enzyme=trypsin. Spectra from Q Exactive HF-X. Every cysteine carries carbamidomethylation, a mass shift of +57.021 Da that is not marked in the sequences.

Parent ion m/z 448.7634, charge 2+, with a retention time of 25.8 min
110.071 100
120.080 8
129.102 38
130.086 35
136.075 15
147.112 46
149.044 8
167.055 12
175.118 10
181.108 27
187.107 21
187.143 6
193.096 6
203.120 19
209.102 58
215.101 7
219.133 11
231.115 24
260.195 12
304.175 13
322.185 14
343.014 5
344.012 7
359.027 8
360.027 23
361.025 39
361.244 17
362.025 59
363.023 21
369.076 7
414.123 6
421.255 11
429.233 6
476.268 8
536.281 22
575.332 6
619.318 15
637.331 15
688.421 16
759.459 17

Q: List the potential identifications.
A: HALVDTLK
Confidence: secure
Competing matches: none close

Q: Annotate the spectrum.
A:
y1 +K: 147.112
y2 +L: 260.195
y3 +T: 361.244
y4 +D: 476.268
y5 +V: 575.332
y6 +L: 688.421
y7 +A: 759.459
b2 +HA: 209.102
b3 +L: 322.185
b4 +V: 421.255
b5 +D: 536.281
b6 +T: 637.331
y1-18: 129.102
y1-17: 130.086
b3-18: 304.175
b6-18: 619.318
a2: 181.108
internal-VD-28: 187.107
internal-VD: 215.101
internal-LVDT: 429.233
immonium H: 110.071